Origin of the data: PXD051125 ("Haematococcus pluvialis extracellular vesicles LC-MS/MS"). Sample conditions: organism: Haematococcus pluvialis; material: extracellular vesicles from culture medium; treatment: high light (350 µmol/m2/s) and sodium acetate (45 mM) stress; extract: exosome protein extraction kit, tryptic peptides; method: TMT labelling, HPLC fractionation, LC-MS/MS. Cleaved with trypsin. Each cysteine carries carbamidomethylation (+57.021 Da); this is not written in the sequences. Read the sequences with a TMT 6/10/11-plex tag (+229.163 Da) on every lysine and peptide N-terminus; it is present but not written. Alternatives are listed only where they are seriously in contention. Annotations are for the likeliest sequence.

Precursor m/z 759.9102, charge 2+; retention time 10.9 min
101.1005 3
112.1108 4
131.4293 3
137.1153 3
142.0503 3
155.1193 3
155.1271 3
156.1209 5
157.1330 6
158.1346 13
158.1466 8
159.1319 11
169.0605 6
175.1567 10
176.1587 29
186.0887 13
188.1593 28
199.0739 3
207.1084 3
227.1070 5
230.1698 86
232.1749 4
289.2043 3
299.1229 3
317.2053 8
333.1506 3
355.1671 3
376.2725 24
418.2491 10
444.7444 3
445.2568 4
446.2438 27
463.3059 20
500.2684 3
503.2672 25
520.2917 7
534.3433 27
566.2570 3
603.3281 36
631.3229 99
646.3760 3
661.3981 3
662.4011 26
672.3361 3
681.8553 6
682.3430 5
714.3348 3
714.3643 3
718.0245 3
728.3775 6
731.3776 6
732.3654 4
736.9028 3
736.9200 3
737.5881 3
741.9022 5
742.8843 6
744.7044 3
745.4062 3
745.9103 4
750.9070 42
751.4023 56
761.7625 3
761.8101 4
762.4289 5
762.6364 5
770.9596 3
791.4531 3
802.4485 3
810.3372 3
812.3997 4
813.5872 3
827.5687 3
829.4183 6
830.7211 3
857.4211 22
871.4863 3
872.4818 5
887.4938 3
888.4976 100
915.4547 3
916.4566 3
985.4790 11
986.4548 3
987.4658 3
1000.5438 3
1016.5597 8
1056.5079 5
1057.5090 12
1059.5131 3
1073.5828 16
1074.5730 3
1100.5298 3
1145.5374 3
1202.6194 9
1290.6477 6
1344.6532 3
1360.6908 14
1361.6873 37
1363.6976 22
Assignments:
888.4976  y6
631.3229  b4
230.1698  tag ion
751.4023  p-NH3++
750.9070  p-H2O++
603.3281  a4
446.2438  b2
534.3433  y3
662.4011  y4
503.2672  b3
376.2725  y1
857.4211  b6
463.3059  y2
1073.5828  y8
186.0887  int GQ
985.4790  b7
418.2491  a2
1202.6194  y9
1016.5597  y7
317.2053  b1
728.3775  b5
829.4183  a6
1056.5079  b8
444.7444  y6++
500.2684  y7-NH3++
289.2043  a1
791.4531  y5
Proposed sequence: SEGQPEQASK (almost certain, 99%)
PTMs: only the fixed ones | Chemical formula: C58[13C]8H109N15[15N]2O23 | Calculated monoisotopic mass: 1517.8091 Da | Error: -2.2 ppm | Intensity explained: 63% | Backbone bonds with an ion: 9 of 9 | From protein: ABM domain-containing protein (HaLaN_10239, A0A699YVL2) | Location: 67-76 | Neutral mass: 1517.806 Da | Residues the ladder does not order: none